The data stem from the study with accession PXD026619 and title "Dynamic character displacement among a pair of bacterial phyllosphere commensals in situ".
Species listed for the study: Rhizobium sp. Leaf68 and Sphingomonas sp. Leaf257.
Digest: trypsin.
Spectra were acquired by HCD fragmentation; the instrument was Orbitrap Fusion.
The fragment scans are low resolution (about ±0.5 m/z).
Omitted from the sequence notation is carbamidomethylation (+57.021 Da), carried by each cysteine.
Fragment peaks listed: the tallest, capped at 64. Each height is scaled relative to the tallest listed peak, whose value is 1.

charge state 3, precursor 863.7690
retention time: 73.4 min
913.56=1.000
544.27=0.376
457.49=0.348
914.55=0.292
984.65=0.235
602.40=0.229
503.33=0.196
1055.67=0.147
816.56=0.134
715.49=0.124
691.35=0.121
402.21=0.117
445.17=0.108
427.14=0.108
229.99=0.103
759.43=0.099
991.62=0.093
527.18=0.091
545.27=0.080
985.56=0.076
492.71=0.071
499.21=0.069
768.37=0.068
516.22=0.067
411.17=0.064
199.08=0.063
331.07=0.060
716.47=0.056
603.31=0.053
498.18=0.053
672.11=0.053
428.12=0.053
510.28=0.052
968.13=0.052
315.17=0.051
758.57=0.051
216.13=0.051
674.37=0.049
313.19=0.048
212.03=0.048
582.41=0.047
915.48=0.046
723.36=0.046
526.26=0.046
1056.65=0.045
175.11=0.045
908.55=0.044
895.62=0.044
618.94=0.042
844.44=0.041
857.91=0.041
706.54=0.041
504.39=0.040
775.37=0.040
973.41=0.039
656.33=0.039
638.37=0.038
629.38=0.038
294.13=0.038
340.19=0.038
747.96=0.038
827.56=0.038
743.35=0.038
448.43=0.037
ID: NDTNVFTSTGGTGPNAAAPTLVTGAVR
Posterior probability: 99%
Mods: none | Calculated mass: 2588.2831 Da | Precursor error: +0.8 ppm | Share of listed intensity explained: 69% | Bond coverage: 14 of 26
Interpreted peaks: y(1) 175.11; y(4) 402.21; y(5) 503.33; y(6) 602.40; y(7) 715.49; y(8) 816.56; y(9) 913.56; y(9)^2 457.49; y(10) 984.65; y(11) 1055.67; b(2) 229.99; b(3) 331.07; b(4) 445.17; b(5) 544.27; b(6) 691.35; y(9)-H2O 895.62; b(3)-H2O 313.19; b(4)-H2O 427.14; b(5)-H2O 526.26; b(5)-NH3 527.18; b(7)-NH3 775.37; y(5) iso1 504.39; b(5) iso1 545.27; y(6) iso1 603.31; y(7) iso1 716.47; y(9) iso1 914.55; y(11) iso1 1056.65